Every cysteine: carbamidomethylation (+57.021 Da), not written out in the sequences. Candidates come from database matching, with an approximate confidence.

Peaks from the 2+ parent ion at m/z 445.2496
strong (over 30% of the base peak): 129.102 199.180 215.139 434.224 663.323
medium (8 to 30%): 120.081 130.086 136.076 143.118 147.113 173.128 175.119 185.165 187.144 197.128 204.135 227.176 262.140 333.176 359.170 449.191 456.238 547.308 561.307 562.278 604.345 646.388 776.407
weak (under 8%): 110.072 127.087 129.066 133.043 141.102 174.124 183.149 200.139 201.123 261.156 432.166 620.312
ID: IITLCNR
Reliability: 99%
Elemental formula: C37H68N12O11S
Theoretical neutral mass: 888.4851 Da
Measured neutral mass: 888.485 Da
Peak annotations:
  175.12 y1+ +R
  449.19 y3+ +CN
  562.28 y4+ +L
  663.32 y5+ +T
  776.41 y6+ +I
  227.18 b2+ +II
  432.17 y3-NH3+
  199.18 a2+
  133.04 Imm-C(cam)

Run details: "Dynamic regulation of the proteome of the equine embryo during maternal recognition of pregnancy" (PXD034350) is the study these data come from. Taxon: Equus caballus. Conditions of this sample: material: embryo (conceptus). Protein digestion was performed with trypsin. Fragment spectra were generated by HCD and measured on Q Exactive HF.